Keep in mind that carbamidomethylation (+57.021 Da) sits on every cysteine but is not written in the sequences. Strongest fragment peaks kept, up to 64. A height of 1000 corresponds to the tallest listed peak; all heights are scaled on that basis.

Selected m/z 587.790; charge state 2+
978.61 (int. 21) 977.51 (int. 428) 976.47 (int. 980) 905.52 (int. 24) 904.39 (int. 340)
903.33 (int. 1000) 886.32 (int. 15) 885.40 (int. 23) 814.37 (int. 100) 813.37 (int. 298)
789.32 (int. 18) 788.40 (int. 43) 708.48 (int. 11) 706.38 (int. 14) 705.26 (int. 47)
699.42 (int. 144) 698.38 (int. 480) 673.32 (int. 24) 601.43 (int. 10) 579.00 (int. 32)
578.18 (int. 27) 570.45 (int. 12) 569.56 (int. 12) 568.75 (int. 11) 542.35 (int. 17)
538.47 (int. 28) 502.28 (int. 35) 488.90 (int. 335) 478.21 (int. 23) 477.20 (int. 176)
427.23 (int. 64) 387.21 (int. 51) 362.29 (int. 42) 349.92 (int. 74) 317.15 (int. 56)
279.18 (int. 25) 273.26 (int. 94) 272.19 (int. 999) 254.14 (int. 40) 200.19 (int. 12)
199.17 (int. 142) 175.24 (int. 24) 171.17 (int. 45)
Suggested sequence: VVYDPVDDPR [very strong, 99%]
Modified residues: none
Explained intensity: 93%
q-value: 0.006
Source protein: VWFD domain-containing protein (A0A516EZ61)
Taxon: Amphora coffeiformis
Stretches of unproven order: P5-V6
Ion assignments:
175.24,y1
272.19,y2
387.21,y3
502.28,y4
698.38,y6
349.92,y6++
813.37,y7
976.47,y8
488.90,y8++
538.47,y9++
199.17,b2
362.29,b3
477.20,b4
673.32,b6
788.40,b7
903.33,b8
254.14,y2-H2O
885.40,b8-H2O
171.17,a2
579.00,parent-H2O++
478.21,b4 isotope
699.42,y6 isotope
789.32,b7 isotope
814.37,y7 isotope
886.32,b8-H2O isotope
904.39,b8 isotope
977.51,y8 isotope

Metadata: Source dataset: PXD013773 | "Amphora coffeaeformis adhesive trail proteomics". The sample was obtained from Amphora coffeiformis. Sample conditions: material: adhesive trail material. Protease for the digest: trypsin. The fragment scans are low resolution (about ±0.5 m/z).